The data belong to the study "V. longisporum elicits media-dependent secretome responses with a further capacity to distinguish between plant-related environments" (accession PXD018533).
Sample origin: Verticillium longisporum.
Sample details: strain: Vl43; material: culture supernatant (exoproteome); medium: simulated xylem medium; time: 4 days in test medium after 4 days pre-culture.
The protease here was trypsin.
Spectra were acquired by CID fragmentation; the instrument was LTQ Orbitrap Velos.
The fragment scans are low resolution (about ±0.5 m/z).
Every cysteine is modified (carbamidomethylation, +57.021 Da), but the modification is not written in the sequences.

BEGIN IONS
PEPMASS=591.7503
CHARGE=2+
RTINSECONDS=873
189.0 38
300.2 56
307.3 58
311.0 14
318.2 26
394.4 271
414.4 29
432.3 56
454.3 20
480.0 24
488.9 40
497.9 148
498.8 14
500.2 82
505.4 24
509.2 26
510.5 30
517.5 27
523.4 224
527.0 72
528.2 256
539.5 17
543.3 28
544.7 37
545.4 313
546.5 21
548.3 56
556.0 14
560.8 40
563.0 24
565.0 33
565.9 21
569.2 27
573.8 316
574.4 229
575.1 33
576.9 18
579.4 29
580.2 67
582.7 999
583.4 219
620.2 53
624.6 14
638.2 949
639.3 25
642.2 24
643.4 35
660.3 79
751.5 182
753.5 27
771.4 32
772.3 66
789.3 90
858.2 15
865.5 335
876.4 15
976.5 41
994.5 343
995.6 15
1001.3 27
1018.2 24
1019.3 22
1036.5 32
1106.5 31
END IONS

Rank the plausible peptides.
STENIDESCK, firm, 99%

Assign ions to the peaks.
b3-H2O	300.2
y2	307.3
b3	318.2
y3	394.4
b4-H2O	414.4
b4	432.3
y8^2	497.9
y4-H2O	505.4
y4	523.4
b5-NH3	528.2
b5	545.4
b5 M+1	546.5
y9^2	548.3
precursor-H2O^2	582.7
y5-H2O	620.2
y5	638.2
y5 M+1	639.3
b6-H2O	642.2
b6-NH3	643.4
b6	660.3
y6	751.5
b7-H2O	771.4
b7-NH3	772.3
b7	789.3
y7	865.5
b8	876.4
y8-H2O	976.5
y8	994.5
y8 M+1	995.6
b9	1036.5

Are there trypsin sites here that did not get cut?
There are none.

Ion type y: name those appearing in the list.
y2, y3, y4, y5, y6, y7, y8 and y9.

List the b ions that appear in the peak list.
b3, b4, b5, b6, b7, b8 and b9.

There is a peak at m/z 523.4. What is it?
The peak at m/z 523.4 comes from y4, that is, the last 4 residues (ESCK), charge 1+.